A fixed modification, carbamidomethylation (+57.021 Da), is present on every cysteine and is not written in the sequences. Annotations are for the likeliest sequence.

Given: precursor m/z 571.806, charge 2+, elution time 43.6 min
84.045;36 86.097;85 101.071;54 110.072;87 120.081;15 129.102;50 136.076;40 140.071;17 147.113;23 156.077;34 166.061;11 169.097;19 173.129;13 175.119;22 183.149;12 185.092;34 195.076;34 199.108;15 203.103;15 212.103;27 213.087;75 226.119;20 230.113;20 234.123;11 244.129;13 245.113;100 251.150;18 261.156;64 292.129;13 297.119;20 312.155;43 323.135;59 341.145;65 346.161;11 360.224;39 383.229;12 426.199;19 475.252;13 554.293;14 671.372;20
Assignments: 147.113 -> y1 +K; 261.156 -> y2 +N; 360.224 -> y3 +V; 475.252 -> y4 +D; 671.372 -> y6 +VP; 129.102 -> y1-18; 244.129 -> y2-17; 213.087 -> b2-18; 341.145 -> b3-18; 203.103 -> a2; 312.155 -> int(VPD); 426.199 -> int(PDVN); 84.045 -> imm. E-18; 86.097 -> imm. L/I; 101.071 -> imm. Q
Leading candidate: ETQIVPDVNK, 99%
Modified residues: none; Calculated monoisotopic mass: 1141.5979 Da; Bond coverage: 5 of 9; Protein match: Free methionine-R-sulfoxide reductase (YKL069W, P36088); Protein's organism: Saccharomyces cerevisiae; Measured neutral mass: 1141.597 Da

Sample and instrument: The sample is from Saccharomyces cerevisiae. Proteins were digested with trypsin. MS instrument: Q Exactive HF.